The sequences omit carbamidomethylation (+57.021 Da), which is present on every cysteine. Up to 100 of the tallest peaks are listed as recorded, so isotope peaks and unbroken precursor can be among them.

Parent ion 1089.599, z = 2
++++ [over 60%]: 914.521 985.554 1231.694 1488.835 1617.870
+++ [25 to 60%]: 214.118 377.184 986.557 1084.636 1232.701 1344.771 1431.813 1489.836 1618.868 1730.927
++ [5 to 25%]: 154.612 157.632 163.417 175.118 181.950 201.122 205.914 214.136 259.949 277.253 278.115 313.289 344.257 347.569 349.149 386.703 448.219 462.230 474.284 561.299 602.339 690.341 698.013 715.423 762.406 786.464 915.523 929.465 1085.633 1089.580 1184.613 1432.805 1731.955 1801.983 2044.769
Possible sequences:
1) VNYALEGSIFVAGAAIQWLR | 90%
Modifications: none; Theoretical neutral mass: 2177.1633 Da; Matched intensity: 86%; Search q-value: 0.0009; From protein: Glycerol kinase (glpK, E6MJW5); Location: 296-315; Order not fixed by the main ion series: V1-N2, G13-A14, W18-L19
Identified fragments: 175.12 y1+ | 474.28 y3+ | 602.34 y4+ | 715.42 y5+ | 786.46 y6+ | 914.52 y8+ | 985.55 y9+ | 1084.64 y10+ | 1231.69 y11+ | 1344.77 y12+ | 1431.81 y13+ | 1488.84 y14+ | 1617.87 y15+ | 1730.93 y16+ | 1801.98 y17+ | 214.12 b2+ | 377.18 b3+ | 448.22 b4+ | 561.30 b5+ | 690.34 b6+ | 929.47 b9-H2O+ | 1089.58 precursor++ | 201.12 int(SI) | 278.12 int(NY) | 349.15 int(NYA) | 462.23 int(NYAL) | 915.52 y8+ isotope | 986.56 y9+ isotope | 1085.63 y10+ isotope | 1232.70 y11+ isotope | 1432.81 y13+ isotope | 1489.84 y14+ isotope | 1618.87 y15+ isotope

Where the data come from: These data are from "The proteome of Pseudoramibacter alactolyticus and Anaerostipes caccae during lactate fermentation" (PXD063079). Species in the dataset: Anaerostipes caccae and Pseudoramibacter alactolyticus. The sample: material: cells; time: mid-exponential phase. Peptides were generated by digestion with trypsin. Fragmentation: HCD; instrument: Q Exactive.